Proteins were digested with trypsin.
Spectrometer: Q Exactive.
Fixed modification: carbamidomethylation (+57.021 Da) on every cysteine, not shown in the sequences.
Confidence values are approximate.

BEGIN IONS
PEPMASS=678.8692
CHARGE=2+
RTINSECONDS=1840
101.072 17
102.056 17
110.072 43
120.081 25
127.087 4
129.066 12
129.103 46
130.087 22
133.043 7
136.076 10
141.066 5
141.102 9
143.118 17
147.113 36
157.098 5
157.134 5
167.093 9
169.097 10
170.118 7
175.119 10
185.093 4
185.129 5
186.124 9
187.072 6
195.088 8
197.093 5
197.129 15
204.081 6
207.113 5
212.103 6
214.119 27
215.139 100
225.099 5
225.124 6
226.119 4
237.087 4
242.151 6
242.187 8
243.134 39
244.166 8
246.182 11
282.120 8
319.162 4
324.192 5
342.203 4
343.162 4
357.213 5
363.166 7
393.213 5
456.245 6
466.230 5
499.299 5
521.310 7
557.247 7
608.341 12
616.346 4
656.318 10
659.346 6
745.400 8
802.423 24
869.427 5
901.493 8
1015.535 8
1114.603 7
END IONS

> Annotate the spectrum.
a2: 215.139
y1-H2O: 129.103
imm H: 110.072
b2: 243.134
y1: 147.113
int(VN): 214.119
imm F: 120.081
y7: 802.423
y1-NH3: 130.087
a1: 102.056
imm Q: 101.072
y5: 608.341
y2: 246.182
int(GH-CO): 167.093
int(VN-CO): 186.124
y9: 1015.535
int(GH): 195.088
y6: 745.400
y8: 901.493
int(GHS): 282.120
int(SFQ): 363.166
y10: 1114.603
y4: 521.310
b4: 456.245
b2-H2O: 225.124
b3-H2O: 324.192
int(HS): 225.099
int(VG): 157.098
y3-NH3: 357.213
b3: 342.203

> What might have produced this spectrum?
EIVNVGHSFQVK
Match confidence: 99%

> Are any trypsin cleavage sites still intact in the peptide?
No, none.

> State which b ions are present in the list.
b2, b3 and b4.

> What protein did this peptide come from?
Carbonic anhydrase 1 (CA1, P00917), residues 59 to 70.